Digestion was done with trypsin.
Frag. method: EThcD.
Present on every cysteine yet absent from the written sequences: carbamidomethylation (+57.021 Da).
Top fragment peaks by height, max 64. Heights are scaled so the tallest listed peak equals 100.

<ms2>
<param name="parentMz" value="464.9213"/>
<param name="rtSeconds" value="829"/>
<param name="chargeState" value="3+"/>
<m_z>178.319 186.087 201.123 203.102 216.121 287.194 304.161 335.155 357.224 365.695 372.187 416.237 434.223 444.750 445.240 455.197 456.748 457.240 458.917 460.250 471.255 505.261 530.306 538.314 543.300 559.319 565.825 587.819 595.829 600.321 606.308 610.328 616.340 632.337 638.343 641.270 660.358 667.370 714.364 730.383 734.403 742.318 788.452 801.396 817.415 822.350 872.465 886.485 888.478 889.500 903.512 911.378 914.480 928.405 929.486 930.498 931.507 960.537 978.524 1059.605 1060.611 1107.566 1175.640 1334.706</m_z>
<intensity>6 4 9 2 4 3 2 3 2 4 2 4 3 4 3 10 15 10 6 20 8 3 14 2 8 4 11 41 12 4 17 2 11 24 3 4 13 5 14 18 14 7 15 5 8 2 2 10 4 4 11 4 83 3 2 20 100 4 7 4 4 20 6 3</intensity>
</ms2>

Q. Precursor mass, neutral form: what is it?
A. 1391.742 Da, the result of (m/z minus 1.00728) times 3.

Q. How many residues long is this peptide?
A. 12 residues long.

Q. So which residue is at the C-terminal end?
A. Lysine, K.

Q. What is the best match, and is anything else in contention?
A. TTDVATKFPERK
Reliability: 99%
Other possibilities: none

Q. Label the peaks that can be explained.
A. 538.314 y9^2, 595.829 y10^2 +D, 287.194 z2 +RK, 416.237 z3 +E, 660.358 z5 +FP, 788.452 z6 +K, 889.500 z7 +T, 960.537 z8 +A, 1059.605 z9 +V, 530.306 z9^2, 587.819 z10^2 +D, 638.343 z11^2 +T, 203.102 b2 +TT, 335.155 c3 +TTD, 434.223 c4 +V, 505.261 c5 +A, 606.308 c6 +T, 734.403 c7 +K, 978.524 c9 +FP, 1107.566 c10 +E, 632.337 c11^2 +R, 444.750 y7-NH3^2, 1060.611 z9+H, 1175.640 z10+H, 458.917 precursor-H2O^3
Likely also present: ISNGVGVER [z=2] - 201.123 b2, 304.161 y2, 372.187 b4, 460.250 y4, 471.255 b5, 559.319 y5, 616.340 y6, 730.383 y7, 817.415 y8